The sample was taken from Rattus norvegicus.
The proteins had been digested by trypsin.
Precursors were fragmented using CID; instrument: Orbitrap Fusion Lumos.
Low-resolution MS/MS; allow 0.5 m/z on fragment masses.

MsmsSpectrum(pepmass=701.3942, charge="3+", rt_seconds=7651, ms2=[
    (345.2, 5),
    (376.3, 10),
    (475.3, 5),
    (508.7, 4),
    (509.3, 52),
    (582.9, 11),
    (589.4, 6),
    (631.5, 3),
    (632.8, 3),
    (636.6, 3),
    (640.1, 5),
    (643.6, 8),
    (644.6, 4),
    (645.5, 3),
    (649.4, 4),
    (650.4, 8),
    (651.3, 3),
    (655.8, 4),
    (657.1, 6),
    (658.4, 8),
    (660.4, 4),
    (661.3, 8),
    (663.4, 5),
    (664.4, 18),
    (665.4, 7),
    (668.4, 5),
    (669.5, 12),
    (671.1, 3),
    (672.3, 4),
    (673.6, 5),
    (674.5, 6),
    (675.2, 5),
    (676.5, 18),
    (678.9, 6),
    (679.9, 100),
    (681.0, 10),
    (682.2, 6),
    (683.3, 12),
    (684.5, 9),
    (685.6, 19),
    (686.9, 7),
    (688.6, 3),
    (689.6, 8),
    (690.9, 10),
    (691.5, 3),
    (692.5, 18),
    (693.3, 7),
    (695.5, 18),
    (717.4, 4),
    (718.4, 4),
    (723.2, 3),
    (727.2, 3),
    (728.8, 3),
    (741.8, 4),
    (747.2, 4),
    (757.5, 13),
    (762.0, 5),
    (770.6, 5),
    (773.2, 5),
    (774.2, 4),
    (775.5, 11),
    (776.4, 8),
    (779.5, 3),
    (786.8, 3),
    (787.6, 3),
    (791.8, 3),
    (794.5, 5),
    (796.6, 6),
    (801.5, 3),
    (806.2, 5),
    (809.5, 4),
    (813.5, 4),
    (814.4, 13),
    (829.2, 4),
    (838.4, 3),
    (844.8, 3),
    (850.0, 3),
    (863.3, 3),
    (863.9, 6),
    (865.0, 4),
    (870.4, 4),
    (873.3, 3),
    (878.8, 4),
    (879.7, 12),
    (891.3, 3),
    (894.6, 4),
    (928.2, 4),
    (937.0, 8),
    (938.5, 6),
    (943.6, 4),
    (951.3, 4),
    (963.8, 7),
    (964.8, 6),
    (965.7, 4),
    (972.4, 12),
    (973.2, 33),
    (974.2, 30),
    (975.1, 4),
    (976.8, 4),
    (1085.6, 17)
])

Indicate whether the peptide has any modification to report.
Yes. To report: a TMT 6/10/11-plex tag on the N-terminus, a TMT 6/10/11-plex tag on K4 and a TMT 6/10/11-plex tag on K12.

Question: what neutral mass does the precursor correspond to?
A neutral mass of 2101.161 Da follows from (m/z − 1.00728) × 3.

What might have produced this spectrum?
(+229.16)-DTVK(+229.16)DFYGENVK(+229.16) (0.99)

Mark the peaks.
{"376.3": "y1", "475.3": "y2", "589.4": "y3", "775.5": "y5", "938.5": "y6", "1085.6": "y7", "879.7": "y11++", "345.2": "b1", "509.3": "b5++", "582.9": "b6++", "664.4": "b7++", "814.4": "b10++", "757.5": "b9++ or y5-H2O", "695.5": "prec-H2O+++"}

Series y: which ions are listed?
y1, y2, y3, y5, y6, y7 and y11.